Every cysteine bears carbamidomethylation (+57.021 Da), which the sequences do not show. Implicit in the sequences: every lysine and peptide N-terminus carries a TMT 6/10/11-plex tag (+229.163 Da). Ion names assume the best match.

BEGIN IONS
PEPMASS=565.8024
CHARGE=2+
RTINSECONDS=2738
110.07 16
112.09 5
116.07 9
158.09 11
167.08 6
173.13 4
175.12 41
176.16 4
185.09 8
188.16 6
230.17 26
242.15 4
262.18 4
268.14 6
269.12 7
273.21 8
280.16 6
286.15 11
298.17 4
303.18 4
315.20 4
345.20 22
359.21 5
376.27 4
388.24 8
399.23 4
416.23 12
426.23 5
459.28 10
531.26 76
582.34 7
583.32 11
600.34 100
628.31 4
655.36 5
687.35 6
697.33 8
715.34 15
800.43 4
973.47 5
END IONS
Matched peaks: 175.12: y1+ | 303.18: y2+ | 600.34: y5+ | 345.20: b1+ | 416.23: b2+ | 531.26: b3+ | 628.31: b4+ | 715.34: b5+ | 158.09: y1-NH3+ | 286.15: y2-NH3+ | 399.23: y3-NH3+ | 582.34: y5-H2O+ | 583.32: y5-NH3+ | 697.33: b5-H2O+ | 388.24: a2+ | 687.35: a5+ | 167.08: internal-PS-H2O | 185.09: internal-PS | 242.15: internal-LQ | 280.16: internal-PSL-H2O | 298.17: internal-PSL | 426.23: internal-PSLQ | 112.09: immonium R-NH3 | 230.17: cleaved tag
Proposed sequence: DADPSLQR
Chance of being right: 0.99
Mods: only the fixed ones
Elemental formula: C44[13C]4H80N13[15N]O17
Intensity explained: 80%
Species: Homo sapiens
Precursor neutral mass: 1129.590 Da
Cleavage: one end was not made by the enzyme
Residues the ladder does not order: none

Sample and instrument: Sample origin: Homo sapiens. Four biliary tract cancer cell lines were treated with the LAT1-specific inhibitor JPH203 to examine changes in protein expression and phosphorylation signalling. Treated and control samples of each cell line were labelled with tandem mass tags and analysed as whole proteome and as IMAC-enriched phosphoproteome, each labelled set split into several fractions. Conditions of this sample: strain: KKU-213; material: biliary tract cancer cells; extract: whole proteome. Proteins were cut into peptides with trypsin. Measurements were performed with Q Exactive as the instrument.